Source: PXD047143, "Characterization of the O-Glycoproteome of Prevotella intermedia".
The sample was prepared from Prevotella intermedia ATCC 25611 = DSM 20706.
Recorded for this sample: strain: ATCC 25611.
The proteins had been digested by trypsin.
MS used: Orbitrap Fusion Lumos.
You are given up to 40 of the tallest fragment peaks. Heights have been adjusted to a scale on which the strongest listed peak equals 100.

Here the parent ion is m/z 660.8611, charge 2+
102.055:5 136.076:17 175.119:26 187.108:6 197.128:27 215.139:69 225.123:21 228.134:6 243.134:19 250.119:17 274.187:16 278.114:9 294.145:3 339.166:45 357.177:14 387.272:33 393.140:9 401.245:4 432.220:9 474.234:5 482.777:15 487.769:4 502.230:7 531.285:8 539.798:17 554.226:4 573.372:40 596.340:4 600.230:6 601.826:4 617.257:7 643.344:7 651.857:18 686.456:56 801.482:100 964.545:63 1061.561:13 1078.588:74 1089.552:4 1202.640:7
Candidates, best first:
1. ELNYDLK[+58.0055]LVR, moderate
Matched peaks:
  102.055 a1
  136.076 imm(Y)
  175.119 y1
  215.139 a2
  225.123 b2-18
  228.134 int(LN)
  243.134 b2
  250.119 int(NY-28)
  274.187 y2
  278.114 int(NY)
  339.166 b3-18
  357.177 b3
  387.272 y3
  393.140 int(NYD)
  401.245 y6^2
  482.777 y7^2
  502.230 b4-18
  531.285 y8-17^2
  539.798 y8^2
  573.372 y4
  596.340 y9^2
  617.257 b5-18
  651.857 precursor-18^2
  686.456 y5
  801.482 y6
  964.545 y7
  1061.561 y8-17
  1078.588 y8